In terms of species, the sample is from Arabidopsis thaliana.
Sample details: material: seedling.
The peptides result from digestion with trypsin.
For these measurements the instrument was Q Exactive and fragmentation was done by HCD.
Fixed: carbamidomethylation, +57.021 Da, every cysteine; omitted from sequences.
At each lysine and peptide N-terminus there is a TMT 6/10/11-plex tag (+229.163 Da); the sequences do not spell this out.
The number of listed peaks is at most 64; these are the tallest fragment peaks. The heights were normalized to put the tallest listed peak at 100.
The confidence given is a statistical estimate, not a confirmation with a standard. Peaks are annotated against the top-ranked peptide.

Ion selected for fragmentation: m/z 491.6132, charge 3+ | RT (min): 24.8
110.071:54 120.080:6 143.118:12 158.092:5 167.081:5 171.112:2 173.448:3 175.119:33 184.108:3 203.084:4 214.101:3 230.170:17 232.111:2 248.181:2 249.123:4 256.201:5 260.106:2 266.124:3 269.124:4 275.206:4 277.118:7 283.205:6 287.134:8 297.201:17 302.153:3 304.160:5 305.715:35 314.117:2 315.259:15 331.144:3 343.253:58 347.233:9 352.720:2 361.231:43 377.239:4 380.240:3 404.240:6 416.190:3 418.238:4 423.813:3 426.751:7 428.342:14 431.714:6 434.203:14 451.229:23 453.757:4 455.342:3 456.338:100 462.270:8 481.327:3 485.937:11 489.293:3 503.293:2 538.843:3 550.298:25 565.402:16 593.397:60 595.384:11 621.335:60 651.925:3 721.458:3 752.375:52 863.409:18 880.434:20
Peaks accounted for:
m/z 175.119: y1
m/z 304.160: y2
m/z 451.229: y3
m/z 550.298: y4
m/z 621.335: y5
m/z 752.375: y6
m/z 880.434: y7
m/z 343.253: b1
m/z 456.338: b2
m/z 593.397: b3
m/z 297.201: b3++
m/z 721.458: b4
m/z 361.231: b4++
m/z 426.751: b5++
m/z 462.270: b6++
m/z 158.092: y1-NH3
m/z 287.134: y2-NH3
m/z 434.203: y3-NH3
m/z 863.409: y7-NH3
m/z 431.714: y7-H2O++
m/z 352.720: b4-NH3++
m/z 418.238: b5-NH3++
m/z 453.757: b6-NH3++
m/z 503.293: b7-NH3++
m/z 315.259: a1
m/z 428.342: a2
m/z 565.402: a3
m/z 485.937: p-NH3+++
m/z 143.118: internal-AV-CO
m/z 171.112: internal-AV
m/z 203.084: internal-MA
m/z 232.111: internal-QM-CO
m/z 249.123: internal-FE-CO
m/z 260.106: internal-QM
m/z 266.124: internal-HQ
m/z 277.118: internal-FE
m/z 302.153: internal-MAV
m/z 331.144: internal-QMA
m/z 110.071: imm H
m/z 120.080: imm F
m/z 230.170: intact tag
Leading candidate: LIHQMAVFER
Confidence in the match: confident
Close rivals: none found
Modified residues: only the fixed ones
Chemical formula: C64[13C]4H110N17[15N]O16S
Calculated mass: 1471.8172 Da
Matched intensity: 85%
Bonds covered: 9 of 9
Residues the ladder does not order: none